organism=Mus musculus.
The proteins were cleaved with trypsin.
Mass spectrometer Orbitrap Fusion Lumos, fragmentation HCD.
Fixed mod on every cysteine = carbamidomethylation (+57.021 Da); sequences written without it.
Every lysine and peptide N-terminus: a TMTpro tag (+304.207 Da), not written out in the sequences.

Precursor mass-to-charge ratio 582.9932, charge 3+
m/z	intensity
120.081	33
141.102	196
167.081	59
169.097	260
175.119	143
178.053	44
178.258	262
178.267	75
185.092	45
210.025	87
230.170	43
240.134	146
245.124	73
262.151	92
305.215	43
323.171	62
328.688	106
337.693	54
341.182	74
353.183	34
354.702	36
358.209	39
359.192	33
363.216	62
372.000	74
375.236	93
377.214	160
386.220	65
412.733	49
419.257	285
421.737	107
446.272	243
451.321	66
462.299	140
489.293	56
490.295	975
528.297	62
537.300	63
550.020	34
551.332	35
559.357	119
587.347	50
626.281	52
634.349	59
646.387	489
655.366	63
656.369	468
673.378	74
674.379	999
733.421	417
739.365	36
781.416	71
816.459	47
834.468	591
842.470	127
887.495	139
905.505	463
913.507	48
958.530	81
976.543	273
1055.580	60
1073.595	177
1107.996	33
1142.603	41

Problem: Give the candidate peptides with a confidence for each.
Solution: NAPSPAATSSLAISR
Certainty: 99%

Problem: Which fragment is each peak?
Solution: 175.119 -> y1; 262.151 -> y2; 375.236 -> y3; 446.272 -> y4; 559.357 -> y5; 646.387 -> y6; 733.421 -> y7; 834.468 -> y8; 905.505 -> y9; 976.543 -> y10; 1073.595 -> y11; 537.300 -> y11++; 419.257 -> b1; 490.295 -> b2; 587.347 -> b3; 674.379 -> b4; 842.470 -> b6; 913.507 -> b7; 245.124 -> y2-NH3; 358.209 -> y3-NH3; 816.459 -> y8-H2O; 887.495 -> y9-H2O; 958.530 -> y10-H2O; 1055.580 -> y11-H2O; 528.297 -> y11-H2O++; 656.369 -> b4-H2O; 462.299 -> a2; 141.102 -> internal AP-CO; 167.081 -> internal PS-H2O; 169.097 -> internal AP; 185.092 -> internal PS; 240.134 -> internal PAA; 341.182 -> internal PAAT; 353.183 -> internal APSP; 359.192 -> internal SSLA; 305.215 -> tag ion

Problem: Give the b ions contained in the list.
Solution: b1, b2, b3, b4, b6 and b7.

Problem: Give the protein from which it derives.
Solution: L-2-hydroxyglutarate dehydrogenase, mitochondrial (L2hgdh, Q91YP0), residues 438 to 452.